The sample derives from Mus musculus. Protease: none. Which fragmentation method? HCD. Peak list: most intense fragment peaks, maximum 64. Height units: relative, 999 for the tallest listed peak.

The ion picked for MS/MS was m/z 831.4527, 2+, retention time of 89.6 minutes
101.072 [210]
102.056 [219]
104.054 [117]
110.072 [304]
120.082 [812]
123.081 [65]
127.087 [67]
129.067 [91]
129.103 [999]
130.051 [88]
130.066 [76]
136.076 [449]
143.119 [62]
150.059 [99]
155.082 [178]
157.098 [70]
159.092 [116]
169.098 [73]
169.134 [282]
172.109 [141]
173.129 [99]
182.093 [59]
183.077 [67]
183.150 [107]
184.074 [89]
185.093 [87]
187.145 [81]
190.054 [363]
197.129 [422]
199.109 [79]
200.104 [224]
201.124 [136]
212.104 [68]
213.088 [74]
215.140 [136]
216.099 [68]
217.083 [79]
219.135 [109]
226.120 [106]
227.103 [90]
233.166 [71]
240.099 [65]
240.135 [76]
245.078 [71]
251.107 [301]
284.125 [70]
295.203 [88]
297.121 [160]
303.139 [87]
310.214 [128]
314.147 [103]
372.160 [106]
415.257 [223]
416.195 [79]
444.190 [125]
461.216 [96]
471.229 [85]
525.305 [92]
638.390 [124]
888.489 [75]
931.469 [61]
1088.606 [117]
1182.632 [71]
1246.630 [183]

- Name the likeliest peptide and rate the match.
  QANFISIKGPELLTM (0.99)

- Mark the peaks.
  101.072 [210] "a1"
102.056 [219] "imm. E"
104.054 [117] "imm. M"
110.072 [304] "unassigned"
120.082 [812] "imm. F"
123.081 [65] "unassigned"
127.087 [67] "unassigned"
129.067 [91] "unassigned"
129.103 [999] "unassigned"
130.051 [88] "unassigned"
130.066 [76] "unassigned"
136.076 [449] "unassigned"
143.119 [62] "unassigned"
150.059 [99] "y1"
155.082 [178] "unassigned"
157.098 [70] "unassigned"
159.092 [116] "unassigned"
169.098 [73] "unassigned"
169.134 [282] "unassigned"
172.109 [141] "a2"
173.129 [99] "unassigned"
182.093 [59] "b2-H2O"
183.077 [67] "b2-NH3"
183.150 [107] "unassigned"
184.074 [89] "unassigned"
185.093 [87] "unassigned"
187.145 [81] "unassigned"
190.054 [363] "unassigned"
197.129 [422] "unassigned"
199.109 [79] "unassigned"
200.104 [224] "b2"
201.124 [136] "unassigned"
212.104 [68] "unassigned"
213.088 [74] "unassigned"
215.140 [136] "unassigned"
216.099 [68] "unassigned"
217.083 [79] "unassigned"
219.135 [109] "unassigned"
226.120 [106] "unassigned"
227.103 [90] "unassigned"
233.166 [71] "unassigned"
240.099 [65] "unassigned"
240.135 [76] "unassigned"
245.078 [71] "unassigned"
251.107 [301] "y2"
284.125 [70] "internal-GPE"
295.203 [88] "unassigned"
297.121 [160] "b3-NH3"
303.139 [87] "unassigned"
310.214 [128] "unassigned"
314.147 [103] "b3"
372.160 [106] "unassigned"
415.257 [223] "unassigned"
416.195 [79] "unassigned"
444.190 [125] "b4-NH3"
461.216 [96] "b4"
471.229 [85] "unassigned"
525.305 [92] "unassigned"
638.390 [124] "unassigned"
888.489 [75] "y8"
931.469 [61] "unassigned"
1088.606 [117] "y10"
1182.632 [71] "unassigned"
1246.630 [183] "unassigned"

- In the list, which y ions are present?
  y1, y2, y8 and y10.

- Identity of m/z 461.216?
  Identity of m/z 461.216: b4 - the first 4 residues (QANF), charge 1+.